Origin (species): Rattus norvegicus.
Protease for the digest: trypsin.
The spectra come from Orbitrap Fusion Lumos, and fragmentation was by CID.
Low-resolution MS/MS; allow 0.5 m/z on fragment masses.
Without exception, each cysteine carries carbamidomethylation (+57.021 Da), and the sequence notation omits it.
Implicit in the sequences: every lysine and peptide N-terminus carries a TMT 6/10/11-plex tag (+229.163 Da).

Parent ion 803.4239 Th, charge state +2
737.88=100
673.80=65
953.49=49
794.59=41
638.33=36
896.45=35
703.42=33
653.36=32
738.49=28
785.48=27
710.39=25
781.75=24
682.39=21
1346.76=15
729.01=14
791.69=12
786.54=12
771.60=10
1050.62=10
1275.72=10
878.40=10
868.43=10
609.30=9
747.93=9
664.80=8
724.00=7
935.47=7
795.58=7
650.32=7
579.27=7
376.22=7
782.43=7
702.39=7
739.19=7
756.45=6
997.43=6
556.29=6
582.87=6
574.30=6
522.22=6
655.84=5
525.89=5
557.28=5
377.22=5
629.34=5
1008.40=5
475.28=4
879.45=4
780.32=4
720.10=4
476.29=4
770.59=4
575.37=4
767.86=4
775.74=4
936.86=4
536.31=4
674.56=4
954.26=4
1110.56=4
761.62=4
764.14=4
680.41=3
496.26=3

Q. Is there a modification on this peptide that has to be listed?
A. None to report.

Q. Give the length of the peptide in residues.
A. Peptide length = 13 residues.

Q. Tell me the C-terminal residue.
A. Leucine or isoleucine (L/I).

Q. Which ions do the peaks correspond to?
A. 737.88 [b12^2]; 673.80 [b11^2]; 953.49 [b7]; 794.59 [precursor-H2O^2]; 638.33 [b10^2]; 896.45 [b6]; 653.36 [y6]; 738.49 [b4]; 710.39 [y7]; 1346.76 [b11]; 729.01 [b12-H2O^2]; 1050.62 [b8]; 1275.72 [b10]; 878.40 [b6-H2O]; 868.43 [y9]; 609.30 [b3]; 935.47 [b7-H2O]; 997.43 [y10]; 556.29 [y5]; 879.45 [b6-H2O 13C]; 1110.56 [y11]; 496.26 [b2]

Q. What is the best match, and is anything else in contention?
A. HEIEGTGPPQAQL
Estimated confidence: near certain, 99%

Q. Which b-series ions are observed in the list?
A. b2, b3, b4, b6, b7, b8, b10, b11 and b12.

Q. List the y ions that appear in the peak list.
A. y5, y6, y7, y9, y10 and y11.

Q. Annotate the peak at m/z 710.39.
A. The peak at m/z 710.39 belongs to y7, i.e. the last 7 residues (GPPQAQL), charge 1+.

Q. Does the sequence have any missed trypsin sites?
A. Missed sites: 0.